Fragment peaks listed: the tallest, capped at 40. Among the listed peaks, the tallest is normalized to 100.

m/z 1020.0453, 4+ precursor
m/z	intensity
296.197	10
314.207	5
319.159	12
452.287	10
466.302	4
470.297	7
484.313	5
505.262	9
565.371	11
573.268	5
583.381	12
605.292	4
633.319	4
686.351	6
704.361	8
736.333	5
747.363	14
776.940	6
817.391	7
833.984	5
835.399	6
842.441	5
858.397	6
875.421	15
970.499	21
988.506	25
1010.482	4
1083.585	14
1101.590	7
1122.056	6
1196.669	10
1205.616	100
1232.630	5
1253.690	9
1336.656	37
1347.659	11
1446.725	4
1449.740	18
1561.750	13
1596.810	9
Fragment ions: b(3)-H2O+ 296.20, b(3)+ 314.21, y(3)+ 319.16, b(5)-H2O+ 466.30, b(5)+ 484.31, y(5)+ 505.26, b(6)-H2O+ 565.37, b(6)+ 583.38, y(6)+ 633.32, y(7)+ 747.36, b(15)++ 776.94, y(8)-NH3+ 858.40, y(8)+ 875.42, y(9)-H2O+ 970.50, y(9)+ 988.51, y(10)-H2O+ 1083.59, y(10)+ 1101.59, y(11)+ 1232.63, y(12)+ 1347.66, y(13)+ 1446.73, y(14)+ 1561.75
Potential peptides:
#1 ITVLGVPDKPGIAYQILGPVADANIDVDMIIQNQSVDGK 90%
PTMs: none | Formula: C181H298N46O58S | Mass error: +0.4 ppm | Matched intensity: 45% | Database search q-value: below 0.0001 | Observed mass: 4076.152 Da | Stretches of unproven order: I1-V3, L4-G5, P7-Q15, I16-I25, S35-V36, D37-K39

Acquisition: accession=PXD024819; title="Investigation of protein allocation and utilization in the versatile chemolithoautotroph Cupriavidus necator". The sample was obtained from Cupriavidus necator H16. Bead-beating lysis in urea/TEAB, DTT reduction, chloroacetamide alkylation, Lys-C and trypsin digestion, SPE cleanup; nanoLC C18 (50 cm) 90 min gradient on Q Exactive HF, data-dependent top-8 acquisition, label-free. The protease here was trypsin. Fragment spectra were generated by HCD and measured on Q Exactive HF.